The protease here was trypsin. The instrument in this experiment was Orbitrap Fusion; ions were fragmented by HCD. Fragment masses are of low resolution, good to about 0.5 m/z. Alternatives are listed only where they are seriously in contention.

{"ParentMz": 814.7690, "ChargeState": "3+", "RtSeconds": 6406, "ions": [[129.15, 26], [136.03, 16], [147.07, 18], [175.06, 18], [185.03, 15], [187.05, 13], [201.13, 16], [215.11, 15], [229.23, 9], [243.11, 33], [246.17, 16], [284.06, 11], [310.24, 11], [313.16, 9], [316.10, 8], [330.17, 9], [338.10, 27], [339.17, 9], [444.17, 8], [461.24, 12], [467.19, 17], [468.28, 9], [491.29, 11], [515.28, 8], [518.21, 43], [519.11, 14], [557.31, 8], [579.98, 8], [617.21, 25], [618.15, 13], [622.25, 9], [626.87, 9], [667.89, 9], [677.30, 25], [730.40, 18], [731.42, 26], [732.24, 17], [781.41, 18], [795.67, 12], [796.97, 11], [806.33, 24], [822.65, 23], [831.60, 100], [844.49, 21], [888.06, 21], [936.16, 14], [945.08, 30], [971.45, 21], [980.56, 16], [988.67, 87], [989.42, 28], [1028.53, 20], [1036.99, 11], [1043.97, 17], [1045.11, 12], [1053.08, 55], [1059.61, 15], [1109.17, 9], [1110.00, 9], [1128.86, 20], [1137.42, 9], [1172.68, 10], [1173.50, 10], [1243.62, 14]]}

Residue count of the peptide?
Length: 22 residues.

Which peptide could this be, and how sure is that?
(pyro)-QLLESNIAEFAALQATREDIVK
Confidence: 0.99

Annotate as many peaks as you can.
y15++ (831.60), y18++ (988.67), y19++ (1053.08), y17++ (945.08), b3 (338.10), y13++ (731.42), y16++ (888.06), b7 (781.41), y1 (147.07), b4 (467.19), y2 (246.17), y9 (1059.61), y17-H2O++ (936.16), y11 (1243.62), a3 (310.24), y10 (1172.68), y11++ (622.25), b12-H2O++ (626.87)